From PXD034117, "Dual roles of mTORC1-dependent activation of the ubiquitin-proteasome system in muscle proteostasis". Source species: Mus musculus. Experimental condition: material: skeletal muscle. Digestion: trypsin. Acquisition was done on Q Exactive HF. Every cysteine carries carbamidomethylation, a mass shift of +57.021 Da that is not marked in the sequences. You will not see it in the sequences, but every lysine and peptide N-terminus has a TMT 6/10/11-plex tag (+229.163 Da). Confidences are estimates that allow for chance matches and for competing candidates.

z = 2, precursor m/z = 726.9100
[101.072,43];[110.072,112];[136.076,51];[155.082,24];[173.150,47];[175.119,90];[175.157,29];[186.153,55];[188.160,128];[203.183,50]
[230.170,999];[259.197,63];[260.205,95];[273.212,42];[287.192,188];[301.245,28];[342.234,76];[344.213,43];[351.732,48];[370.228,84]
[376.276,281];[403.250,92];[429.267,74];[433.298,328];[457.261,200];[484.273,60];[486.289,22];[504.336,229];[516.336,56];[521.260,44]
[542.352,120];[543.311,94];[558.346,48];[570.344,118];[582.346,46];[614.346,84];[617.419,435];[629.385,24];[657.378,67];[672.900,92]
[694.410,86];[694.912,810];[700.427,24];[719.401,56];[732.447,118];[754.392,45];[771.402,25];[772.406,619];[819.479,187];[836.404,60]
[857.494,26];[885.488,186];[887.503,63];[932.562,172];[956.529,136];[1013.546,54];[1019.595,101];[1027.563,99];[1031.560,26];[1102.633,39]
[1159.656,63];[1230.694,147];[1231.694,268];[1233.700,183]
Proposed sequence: GM(+15.99)SISDLAGK
Reliability: 0.99
Molecular formula: C56[13C]8H111N13[15N]2O20S
Mass error: -0.4 ppm
Bonds covered: 9 of 9
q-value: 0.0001
Protein match: MICOS complex subunit Mic60 (Immt, Q8CAQ8)
Location: 385-394
Measured neutral mass: 1451.805 Da
Marked peaks: 230.170: tag ion; 694.912: p-CH4SO++; 772.406: b6-CH4SO; 617.419: y4; 433.298: y2; 376.276: y1; 504.336: y3; 457.261: b3-CH4SO; 287.192: b1; 819.479: y6; 885.488: b7-CH4SO; 932.562: y7; 956.529: b8-CH4SO; 732.447: y5; 570.344: b4-CH4SO; 1019.595: y8; 370.228: b2-CH4SO; 657.378: b5-CH4SO; 259.197: a1; 836.404: b6; 1013.546: b9-CH4SO; 521.260: b3; 1102.633: y9-CH4SO